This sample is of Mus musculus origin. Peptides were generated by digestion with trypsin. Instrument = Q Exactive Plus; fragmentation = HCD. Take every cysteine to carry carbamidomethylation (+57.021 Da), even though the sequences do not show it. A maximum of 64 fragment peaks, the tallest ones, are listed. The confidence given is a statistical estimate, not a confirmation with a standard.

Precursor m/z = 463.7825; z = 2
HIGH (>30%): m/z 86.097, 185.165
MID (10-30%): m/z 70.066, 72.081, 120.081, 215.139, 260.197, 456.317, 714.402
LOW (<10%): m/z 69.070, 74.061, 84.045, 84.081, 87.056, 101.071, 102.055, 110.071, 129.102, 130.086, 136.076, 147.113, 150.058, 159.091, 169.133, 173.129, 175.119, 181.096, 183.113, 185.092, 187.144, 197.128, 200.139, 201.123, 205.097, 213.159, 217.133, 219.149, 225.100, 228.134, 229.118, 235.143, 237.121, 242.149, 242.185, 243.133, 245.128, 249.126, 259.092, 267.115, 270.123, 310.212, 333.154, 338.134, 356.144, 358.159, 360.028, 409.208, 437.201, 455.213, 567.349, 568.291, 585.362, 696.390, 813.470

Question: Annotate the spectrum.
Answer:
147.113  y1
260.197  y2
456.317  y4
585.362  y5
714.402  y6
813.470  y7
213.159  b2
568.291  b5
129.102  y1-18
130.086  y1-17
242.185  y2-18
567.349  y5-18
696.390  y6-18
185.165  a2
169.133  int. PV-28
197.128  int. PV
201.123  int. VE-28
229.118  int. VE
259.092  int. EE
310.212  int. PVL
338.134  int. EEP-18
356.144  int. EEP
358.159  int. VEE
455.213  int. VEEP
70.066  imm. P
72.081  imm. V
84.045  imm. E-18
84.081  imm. K-17
86.097  imm. L/I
102.055  imm. E

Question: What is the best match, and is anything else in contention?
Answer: {"IVEEPVLK": "99%"}

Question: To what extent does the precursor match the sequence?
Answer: Expected m/z 463.7815; deviation +2.2 ppm.

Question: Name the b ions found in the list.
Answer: b2 and b5.

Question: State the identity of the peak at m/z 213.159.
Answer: mz=213.159; ion=b2; description=the first 2 residues (IV), charge 1+